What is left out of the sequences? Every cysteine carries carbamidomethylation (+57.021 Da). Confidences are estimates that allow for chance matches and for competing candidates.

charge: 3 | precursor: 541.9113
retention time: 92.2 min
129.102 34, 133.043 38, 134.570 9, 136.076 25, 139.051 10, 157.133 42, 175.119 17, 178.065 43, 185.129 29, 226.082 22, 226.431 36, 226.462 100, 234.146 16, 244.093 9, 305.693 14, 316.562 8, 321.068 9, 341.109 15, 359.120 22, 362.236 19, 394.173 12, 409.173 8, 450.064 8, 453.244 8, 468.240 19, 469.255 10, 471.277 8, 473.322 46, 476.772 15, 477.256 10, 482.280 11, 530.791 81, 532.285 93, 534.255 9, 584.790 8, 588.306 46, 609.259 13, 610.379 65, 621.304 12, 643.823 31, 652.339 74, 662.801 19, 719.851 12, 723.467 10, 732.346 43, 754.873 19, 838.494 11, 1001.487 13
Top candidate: CCQDGVTRLPMMR
Chance of being right: 0.99
Elemental formula: C63H110N22O20S4 | Calculated mass: 1622.7150 Da | Precursor mass error: -1.8 ppm | Precursor neutral mass: 1622.712 Da | Residues whose order the peaks leave open: G5-L9, P10-M12
Labelled peaks: 175.119 = y1, 534.255 = y4, 530.791 = y9^2, 588.306 = y10^2, 652.339 = y11^2, 732.346 = y12^2, 321.068 = b2, 643.823 = y11-NH3^2, 133.043 = a1

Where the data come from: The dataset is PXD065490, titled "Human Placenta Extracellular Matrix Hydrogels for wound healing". The sample analysed here came from Homo sapiens. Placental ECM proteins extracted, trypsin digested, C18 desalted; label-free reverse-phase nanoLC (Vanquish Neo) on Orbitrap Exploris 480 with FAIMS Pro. The sample: material: decellularized placental extracellular matrix. Protein cleavage by trypsin. Measurements were performed with Orbitrap Exploris 480 as the instrument.